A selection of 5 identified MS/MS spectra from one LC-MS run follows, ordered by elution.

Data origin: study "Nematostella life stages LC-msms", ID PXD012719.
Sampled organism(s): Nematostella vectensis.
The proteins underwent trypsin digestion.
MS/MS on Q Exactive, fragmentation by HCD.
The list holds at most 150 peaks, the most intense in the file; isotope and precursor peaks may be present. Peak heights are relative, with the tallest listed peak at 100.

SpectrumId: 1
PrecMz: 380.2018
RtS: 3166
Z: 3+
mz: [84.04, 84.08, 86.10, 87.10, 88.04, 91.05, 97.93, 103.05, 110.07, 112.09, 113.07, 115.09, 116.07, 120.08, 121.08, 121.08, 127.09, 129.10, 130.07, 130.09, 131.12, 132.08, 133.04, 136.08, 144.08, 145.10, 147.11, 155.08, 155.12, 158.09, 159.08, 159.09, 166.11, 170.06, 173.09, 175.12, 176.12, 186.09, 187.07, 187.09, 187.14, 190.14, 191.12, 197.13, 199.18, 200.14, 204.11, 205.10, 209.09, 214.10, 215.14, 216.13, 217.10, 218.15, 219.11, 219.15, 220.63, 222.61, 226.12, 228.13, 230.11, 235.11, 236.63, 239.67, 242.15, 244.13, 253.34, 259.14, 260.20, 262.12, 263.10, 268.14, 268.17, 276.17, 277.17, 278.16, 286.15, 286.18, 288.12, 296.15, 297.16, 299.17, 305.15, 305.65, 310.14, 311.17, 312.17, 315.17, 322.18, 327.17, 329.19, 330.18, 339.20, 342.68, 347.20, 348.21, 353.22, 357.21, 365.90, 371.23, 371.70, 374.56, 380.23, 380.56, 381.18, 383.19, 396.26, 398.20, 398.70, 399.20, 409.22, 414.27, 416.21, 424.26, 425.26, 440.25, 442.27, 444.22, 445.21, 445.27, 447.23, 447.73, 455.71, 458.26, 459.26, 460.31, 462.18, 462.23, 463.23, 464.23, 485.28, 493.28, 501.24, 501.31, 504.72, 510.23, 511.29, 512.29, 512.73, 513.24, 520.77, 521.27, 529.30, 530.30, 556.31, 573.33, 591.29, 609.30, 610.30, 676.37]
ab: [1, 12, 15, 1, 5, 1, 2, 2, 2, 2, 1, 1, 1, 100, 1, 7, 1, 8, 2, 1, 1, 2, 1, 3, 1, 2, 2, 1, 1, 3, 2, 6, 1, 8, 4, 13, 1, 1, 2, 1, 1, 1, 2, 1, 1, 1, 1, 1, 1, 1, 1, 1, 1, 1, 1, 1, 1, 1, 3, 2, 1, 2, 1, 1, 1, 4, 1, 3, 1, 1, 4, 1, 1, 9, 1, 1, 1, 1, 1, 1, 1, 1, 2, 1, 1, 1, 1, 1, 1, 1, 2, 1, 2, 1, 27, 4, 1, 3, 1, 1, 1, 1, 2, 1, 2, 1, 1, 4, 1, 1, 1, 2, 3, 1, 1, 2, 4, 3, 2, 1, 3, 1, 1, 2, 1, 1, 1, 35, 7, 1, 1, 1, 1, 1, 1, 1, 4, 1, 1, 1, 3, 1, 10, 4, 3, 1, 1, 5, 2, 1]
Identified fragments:
imm(K-NH3) 84.08
imm(L/I) 86.10
imm(L/I) isotope 87.10
a1 88.04
imm(R-NH3) 112.09
imm(F) 120.08
imm(F) isotope 121.08
int TA-CO 145.10
int TA-H2O 155.08
y1-NH3 158.09
int DA-CO 159.08
int TA 173.09
y1 175.12
y1 isotope 176.12
int DA 187.07
int IT-CO 187.14
int AF-CO 191.12
int IT-H2O 197.13
int IT 215.14
a2 216.13
int AF 219.11
b4-H2O 2+ 220.63
y4-H2O 2+ 222.61
b2-H2O 226.12
int FD-CO 235.11
b2 244.13
y2-NH3 259.14
int FD 263.10
int ITA-H2O 268.17
y2 276.17
y2 isotope 277.17
int ITA 286.18
int DAT 288.12
y5-H2O 2+ 296.15
y5 2+ 305.15
y5 2+ isotope 305.65
y3-H2O 329.19
y3-NH3 330.18
b3-H2O 339.20
y3 347.20
y3 isotope 348.21
b3 357.21
int KITA 414.27
b4-H2O 440.25
y4-H2O 444.22
y4-NH3 445.21
b4 458.26
b4 isotope 459.26
y4 462.23
y4 isotope 463.23
y4 2nd isotope 464.23
b5-H2O 511.29
b5-H2O isotope 512.29
b5 529.30
b5 isotope 530.30
y5-H2O 591.29
y5 609.30
y5 isotope 610.30
b6 676.37
Suggested sequence: DKITAFDATR isolated at M+1
Est. probability: 0.99
Protein: PurE domain-containing protein (NEMVEDRAFT_v1g142804, A7T273); Protein positions: 33-42; Species: Nematostella vectensis

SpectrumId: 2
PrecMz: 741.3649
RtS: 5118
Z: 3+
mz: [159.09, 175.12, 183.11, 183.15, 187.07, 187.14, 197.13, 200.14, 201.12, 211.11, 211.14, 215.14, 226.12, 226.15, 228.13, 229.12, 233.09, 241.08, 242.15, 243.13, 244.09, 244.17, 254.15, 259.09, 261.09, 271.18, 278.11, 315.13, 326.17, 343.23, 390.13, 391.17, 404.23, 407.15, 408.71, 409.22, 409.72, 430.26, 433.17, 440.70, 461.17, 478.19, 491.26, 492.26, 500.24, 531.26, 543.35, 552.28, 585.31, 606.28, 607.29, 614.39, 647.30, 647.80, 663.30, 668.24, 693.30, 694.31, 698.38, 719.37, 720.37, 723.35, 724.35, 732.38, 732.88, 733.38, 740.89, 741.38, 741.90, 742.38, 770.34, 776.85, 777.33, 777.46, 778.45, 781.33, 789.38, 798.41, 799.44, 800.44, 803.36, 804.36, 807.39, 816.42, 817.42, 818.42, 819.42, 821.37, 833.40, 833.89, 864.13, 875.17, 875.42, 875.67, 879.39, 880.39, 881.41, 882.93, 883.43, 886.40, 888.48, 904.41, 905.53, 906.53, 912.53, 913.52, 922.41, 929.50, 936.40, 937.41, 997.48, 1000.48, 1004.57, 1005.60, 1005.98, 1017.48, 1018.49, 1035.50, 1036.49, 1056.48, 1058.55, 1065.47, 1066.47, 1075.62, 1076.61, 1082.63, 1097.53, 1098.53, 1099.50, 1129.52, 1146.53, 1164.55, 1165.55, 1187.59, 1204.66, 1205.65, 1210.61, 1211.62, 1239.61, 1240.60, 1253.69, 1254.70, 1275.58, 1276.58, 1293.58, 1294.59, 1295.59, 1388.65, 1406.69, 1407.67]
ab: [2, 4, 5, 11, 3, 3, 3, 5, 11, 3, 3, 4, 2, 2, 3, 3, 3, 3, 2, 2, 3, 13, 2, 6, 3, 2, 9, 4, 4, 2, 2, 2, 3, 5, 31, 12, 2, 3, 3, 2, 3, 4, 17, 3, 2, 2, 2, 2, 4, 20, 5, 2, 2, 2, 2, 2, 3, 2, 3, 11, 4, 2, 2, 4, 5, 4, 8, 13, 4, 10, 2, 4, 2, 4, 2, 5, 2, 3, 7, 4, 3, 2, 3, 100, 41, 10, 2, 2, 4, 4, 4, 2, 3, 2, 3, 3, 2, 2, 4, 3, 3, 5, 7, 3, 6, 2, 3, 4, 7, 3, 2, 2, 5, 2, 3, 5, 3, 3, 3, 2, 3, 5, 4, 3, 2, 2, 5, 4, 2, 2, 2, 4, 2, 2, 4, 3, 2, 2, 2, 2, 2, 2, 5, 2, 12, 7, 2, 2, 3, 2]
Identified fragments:
y1 175.12
int IP-CO 183.15
int GE 187.07
int TI-CO 187.14
int TI-H2O 197.13
a2 201.12
b2-H2O 211.11
int IP 211.14
int TI 215.14
b2 229.12
int EE-H2O 241.08
int IE 243.13
int EE 259.09
int PLD 326.17
y4 404.23
y8 2+ 408.71
y8 2+ isotope 409.22
y8 2+ 2nd isotope 409.72
y5 491.26
y5 isotope 492.26
y6 606.28
y6 isotope 607.29
b11 2+ 647.30
b11 2+ isotope 647.80
y7 719.37
y7 isotope 720.37
y8-H2O 798.41
b7-H2O 803.36
b7-H2O isotope 804.36
y8 816.42
y8 isotope 817.42
y8 2nd isotope 818.42
y8 3rd isotope 819.42
b7 821.37
b8-H2O 904.41
b8 922.41
y9 929.50
y18 2+ 997.48
b9-H2O 1017.48
b9-H2O isotope 1018.49
b9 1035.50
y10 1058.55
b10-H2O 1146.53
b10 1164.55
b10 isotope 1165.55
y11 1187.59
b11-H2O 1275.58
b11-H2O isotope 1276.58
b11 1293.58
b11 isotope 1294.59
b11 2nd isotope 1295.59
b12-H2O 1388.65
b12 1406.69
Suggested sequence: EVGEDKYTIEEIPLDSGATR
Est. probability: 0.99
Cleavage: one end was not made by the enzyme

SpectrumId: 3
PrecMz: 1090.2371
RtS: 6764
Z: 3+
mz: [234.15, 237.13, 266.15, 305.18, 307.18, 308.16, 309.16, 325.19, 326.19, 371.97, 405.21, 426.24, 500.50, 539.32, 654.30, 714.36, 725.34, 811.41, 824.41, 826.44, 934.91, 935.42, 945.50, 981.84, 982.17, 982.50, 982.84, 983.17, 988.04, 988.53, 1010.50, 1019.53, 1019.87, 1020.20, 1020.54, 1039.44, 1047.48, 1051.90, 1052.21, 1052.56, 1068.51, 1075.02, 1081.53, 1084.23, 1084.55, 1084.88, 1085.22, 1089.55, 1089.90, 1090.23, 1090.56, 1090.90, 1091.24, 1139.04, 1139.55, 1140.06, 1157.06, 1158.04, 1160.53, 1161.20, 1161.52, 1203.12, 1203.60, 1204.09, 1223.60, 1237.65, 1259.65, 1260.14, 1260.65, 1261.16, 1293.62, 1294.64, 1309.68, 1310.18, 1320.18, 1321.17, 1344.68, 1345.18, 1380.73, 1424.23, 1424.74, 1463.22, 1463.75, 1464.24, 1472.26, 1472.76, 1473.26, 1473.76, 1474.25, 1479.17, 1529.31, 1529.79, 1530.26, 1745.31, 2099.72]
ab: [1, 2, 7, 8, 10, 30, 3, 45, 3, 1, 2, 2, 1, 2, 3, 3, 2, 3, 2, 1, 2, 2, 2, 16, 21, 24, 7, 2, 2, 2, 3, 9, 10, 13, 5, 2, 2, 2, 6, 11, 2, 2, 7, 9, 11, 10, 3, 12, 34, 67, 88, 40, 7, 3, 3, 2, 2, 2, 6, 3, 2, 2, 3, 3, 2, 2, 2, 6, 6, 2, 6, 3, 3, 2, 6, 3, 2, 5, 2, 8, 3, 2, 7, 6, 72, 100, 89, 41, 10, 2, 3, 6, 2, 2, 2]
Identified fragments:
y2 234.15
y3 305.18
b3-H2O 307.18
b3-NH3 308.16
b3-NH3 isotope 309.16
b3 325.19
b3 isotope 326.19
b4-NH3 405.21
y6 654.30
y7 725.34
y8 824.41
y28 3+ 981.84
y28 3+ isotope 982.17
y28 3+ 2nd isotope 982.50
y28 3+ 3rd isotope 982.84
b18 2+ 988.04
y29 3+ 1019.53
y29 3+ isotope 1019.87
y29 3+ 2nd isotope 1020.20
y29 3+ 3rd isotope 1020.54
y11 1081.53
p-NH3 3+ 1084.23
p-NH3 3+ isotope 1084.55
p-NH3 3+ 2nd isotope 1084.88
p-NH3 3+ 3rd isotope 1085.22
p 3+ 1089.90
p 3+ isotope 1090.23
p 3+ 2nd isotope 1090.56
p 3+ 3rd isotope 1090.90
y21 2+ 1139.04
y21 2+ isotope 1139.55
y21 2+ 2nd isotope 1140.06
y22 2+ 1203.12
y23 2+ 1259.65
y23 2+ isotope 1260.14
y23 2+ 2nd isotope 1260.65
y13 1293.62
y25 2+ 1344.68
y25 2+ isotope 1345.18
b13 1380.73
y28-H2O 2+ 1463.22
y28-NH3 2+ 1463.75
y28-NH3 2+ isotope 1464.24
y28 2+ 1472.26
y28 2+ isotope 1472.76
y28 2+ 2nd isotope 1473.26
y28 2+ 3rd isotope 1473.76
Suggested sequence: NPLPSAAVLKEEMRPEVLPDVSAVASFDASK isolated at M+1
Est. probability: 0.85
Protein: Thypedin (NEMVEDRAFT_v1g238389, A7RHW3); Protein positions: 258-288; Species: Nematostella vectensis

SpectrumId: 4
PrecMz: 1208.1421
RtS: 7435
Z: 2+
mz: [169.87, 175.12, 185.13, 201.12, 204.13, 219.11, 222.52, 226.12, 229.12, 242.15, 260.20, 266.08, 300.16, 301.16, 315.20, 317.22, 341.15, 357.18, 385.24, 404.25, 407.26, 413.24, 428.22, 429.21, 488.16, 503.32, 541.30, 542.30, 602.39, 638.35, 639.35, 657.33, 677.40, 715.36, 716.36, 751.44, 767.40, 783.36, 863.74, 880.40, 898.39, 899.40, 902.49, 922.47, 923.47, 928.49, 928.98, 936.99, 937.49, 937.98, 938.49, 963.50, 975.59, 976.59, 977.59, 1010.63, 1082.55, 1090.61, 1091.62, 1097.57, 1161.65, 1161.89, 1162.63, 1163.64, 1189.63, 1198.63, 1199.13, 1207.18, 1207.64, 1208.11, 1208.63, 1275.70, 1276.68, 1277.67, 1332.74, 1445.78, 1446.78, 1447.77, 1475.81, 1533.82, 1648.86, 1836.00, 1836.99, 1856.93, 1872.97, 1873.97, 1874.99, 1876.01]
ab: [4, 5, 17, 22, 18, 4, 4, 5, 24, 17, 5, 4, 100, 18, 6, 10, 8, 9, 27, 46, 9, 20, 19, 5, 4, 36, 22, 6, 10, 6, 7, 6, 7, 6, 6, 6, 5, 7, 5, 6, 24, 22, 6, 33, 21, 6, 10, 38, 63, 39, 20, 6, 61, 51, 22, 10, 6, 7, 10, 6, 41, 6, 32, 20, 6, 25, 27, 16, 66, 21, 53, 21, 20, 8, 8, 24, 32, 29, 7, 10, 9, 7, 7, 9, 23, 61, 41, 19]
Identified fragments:
b2 185.13
int SL 201.12
y2 204.13
int QP 226.12
int LD 229.12
int LQ 242.15
b3 300.16
b3 isotope 301.16
y3 317.22
int PQD 341.15
int DLQ 357.18
a4 385.24
y4 404.25
b4 413.24
y5 503.32
b5 541.30
b5 isotope 542.30
y6 602.39
b6 638.35
b6 isotope 639.35
y15 2+ 767.40
y18-H2O 2+ 928.49
y18-NH3 2+ 928.98
y18 2+ 937.49
y18 2+ isotope 937.98
y9 975.59
y9 isotope 976.59
y9 2nd isotope 977.59
y10 1090.61
y11 1161.65
p-H2O 2+ 1198.63
p-H2O 2+ isotope 1199.13
y14 1446.78
y14 isotope 1447.77
y15 1533.82
y16 1648.86
y18-NH3 1856.93
y18 1873.97
y18 isotope 1874.99
y18 2nd isotope 1876.01
Suggested sequence: ALDLQPQDSN[Deamidated]GLADPYLVVSLGK isolated at M+1
Est. probability: 0.85
Protein: C2 domain-containing protein (NEMVEDRAFT_v1g225466, A7TD10); Protein positions: 65-87; Species: Nematostella vectensis

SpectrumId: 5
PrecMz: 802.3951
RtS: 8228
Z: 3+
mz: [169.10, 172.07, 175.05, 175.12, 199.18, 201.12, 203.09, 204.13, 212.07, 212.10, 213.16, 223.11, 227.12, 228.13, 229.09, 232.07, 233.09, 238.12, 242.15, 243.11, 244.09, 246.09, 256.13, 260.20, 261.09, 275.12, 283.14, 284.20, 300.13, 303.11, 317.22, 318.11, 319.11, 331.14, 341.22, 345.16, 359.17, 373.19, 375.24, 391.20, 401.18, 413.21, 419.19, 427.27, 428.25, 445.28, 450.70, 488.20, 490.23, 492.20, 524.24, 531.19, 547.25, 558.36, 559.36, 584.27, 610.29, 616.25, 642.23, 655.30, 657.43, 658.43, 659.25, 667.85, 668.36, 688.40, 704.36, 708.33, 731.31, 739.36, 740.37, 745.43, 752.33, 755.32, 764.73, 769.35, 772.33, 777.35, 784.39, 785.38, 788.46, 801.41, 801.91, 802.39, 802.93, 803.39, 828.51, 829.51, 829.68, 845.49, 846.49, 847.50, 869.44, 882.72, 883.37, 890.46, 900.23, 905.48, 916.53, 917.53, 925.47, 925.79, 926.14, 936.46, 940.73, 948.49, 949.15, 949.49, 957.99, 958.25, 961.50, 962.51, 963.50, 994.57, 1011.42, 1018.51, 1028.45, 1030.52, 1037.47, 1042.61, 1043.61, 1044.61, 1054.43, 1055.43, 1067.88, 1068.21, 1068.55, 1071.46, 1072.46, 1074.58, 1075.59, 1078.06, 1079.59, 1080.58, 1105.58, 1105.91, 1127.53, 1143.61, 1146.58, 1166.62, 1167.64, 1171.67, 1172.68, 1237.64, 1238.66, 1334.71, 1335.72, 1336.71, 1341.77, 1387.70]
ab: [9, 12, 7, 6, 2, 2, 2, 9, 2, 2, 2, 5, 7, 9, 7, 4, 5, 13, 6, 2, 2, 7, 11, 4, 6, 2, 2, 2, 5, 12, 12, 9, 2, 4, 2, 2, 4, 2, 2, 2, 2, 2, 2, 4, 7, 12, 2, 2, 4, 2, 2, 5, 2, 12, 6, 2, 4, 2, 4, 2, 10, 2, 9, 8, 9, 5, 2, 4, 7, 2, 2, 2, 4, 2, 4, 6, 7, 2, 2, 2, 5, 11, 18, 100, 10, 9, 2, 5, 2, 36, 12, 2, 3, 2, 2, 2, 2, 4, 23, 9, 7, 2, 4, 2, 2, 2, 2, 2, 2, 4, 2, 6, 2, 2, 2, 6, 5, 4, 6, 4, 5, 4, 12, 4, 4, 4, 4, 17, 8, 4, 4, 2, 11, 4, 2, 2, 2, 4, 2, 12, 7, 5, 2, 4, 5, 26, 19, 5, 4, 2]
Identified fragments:
int AP 169.10
b2 172.07
int AM 203.09
y2 204.13
int VL 213.16
int LN 228.13
int NN 229.09
int PAS-H2O 238.12
int QL 242.15
int NQ 243.11
int MN 246.09
int PAS 256.13
a3 275.12
int NAP 283.14
int NNA 300.13
b3 303.11
y3 317.22
int VLQ 341.22
int LNNA 413.21
y4-H2O 427.27
y4-NH3 428.25
y4 445.28
int PASYA 490.23
b5 531.19
int PASYAG 547.25
y5 558.36
b6-NH3 642.23
y6 657.43
b6 659.25
y13 2+ 667.85
y13 2+ isotope 668.36
b7-NH3 755.32
b7 772.33
y7 788.46
y8 845.49
y8 isotope 846.49
y8 2nd isotope 847.50
y9 916.53
y9 isotope 917.53
b10-NH3 1054.43
b10-NH3 isotope 1055.43
b10 1071.46
b10 isotope 1072.46
y10 1079.59
y11 1166.62
y12 1237.64
y12 isotope 1238.66
y13 1334.71
y13 isotope 1335.72
y13 2nd isotope 1336.71
Suggested sequence: [Carbamyl]-GAMNNQLNNAPASYAGMVLQLGK
Est. probability: 0.85
Protein: Protein DD3-3 (NEMVEDRAFT_v1g237252, A7SGR6); Protein positions: 600-622; Species: Nematostella vectensis